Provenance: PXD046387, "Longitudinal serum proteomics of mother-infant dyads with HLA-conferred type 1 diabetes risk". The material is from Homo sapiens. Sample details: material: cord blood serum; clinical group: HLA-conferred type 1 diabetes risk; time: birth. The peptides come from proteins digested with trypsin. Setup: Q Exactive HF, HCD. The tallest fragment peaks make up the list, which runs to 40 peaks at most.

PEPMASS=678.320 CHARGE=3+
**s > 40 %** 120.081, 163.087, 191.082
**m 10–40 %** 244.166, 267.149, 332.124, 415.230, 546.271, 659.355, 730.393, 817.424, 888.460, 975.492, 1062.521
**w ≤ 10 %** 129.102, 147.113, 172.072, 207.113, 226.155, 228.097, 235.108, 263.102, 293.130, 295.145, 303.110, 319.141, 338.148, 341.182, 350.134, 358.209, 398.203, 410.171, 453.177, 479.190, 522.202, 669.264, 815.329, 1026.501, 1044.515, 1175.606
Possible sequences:
- [Carbamyl]-FFDSFGNLSSASAIMGNPK (prob. 90%)
Molecular formula: C90H133N23O29S
Intensity explained: 92%
Observed mass: 2031.938 Da
Peak identities:
120.081 immonium F
163.087 a1
191.082 b1
244.166 y2
546.271 y5
659.355 y6
817.424 y8
1062.521 y11
415.230 y4
975.492 y10
730.393 y7
888.460 y9
332.124 FDS-18 internal
319.141 FGN internal
522.202 b4-18
358.209 y3
172.072 GN internal
226.155 y2-18
350.134 FDS internal
338.148 b2
263.102 FD internal
207.113 SF-28 internal
147.113 y1
398.203 y4-17
1175.606 y12
341.182 y3-17
453.177 b3
129.102 y1-18
669.264 b5-18
235.108 SF internal
1044.515 y11-18
303.110 MGN internal